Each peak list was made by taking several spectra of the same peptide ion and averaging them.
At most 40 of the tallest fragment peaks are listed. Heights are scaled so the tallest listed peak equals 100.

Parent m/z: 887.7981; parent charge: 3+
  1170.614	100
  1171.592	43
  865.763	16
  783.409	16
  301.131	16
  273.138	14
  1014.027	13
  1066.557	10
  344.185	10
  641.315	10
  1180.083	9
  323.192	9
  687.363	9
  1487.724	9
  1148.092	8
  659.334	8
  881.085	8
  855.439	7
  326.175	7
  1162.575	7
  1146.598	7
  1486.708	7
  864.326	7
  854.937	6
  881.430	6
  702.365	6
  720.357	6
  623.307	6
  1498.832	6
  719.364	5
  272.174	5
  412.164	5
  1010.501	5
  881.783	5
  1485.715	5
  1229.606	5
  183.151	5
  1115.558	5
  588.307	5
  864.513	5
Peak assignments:
* 272.174 = y2
* 623.307 = b12-NH3++
* 881.783 = prec-H2O+++
* 1146.598 = y19++
* 1229.606 = y21-H2O++
Putative IDs:
- NAIAHTVDRNGLWHALTPQFFPR (tentative)
- PQQIAATELNGNTRDGVIHFPNIR (doubtful)
More than one sequence is compatible with the scan.

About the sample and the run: The sample was prepared from Escherichia coli. Fragmentation was done with HCD.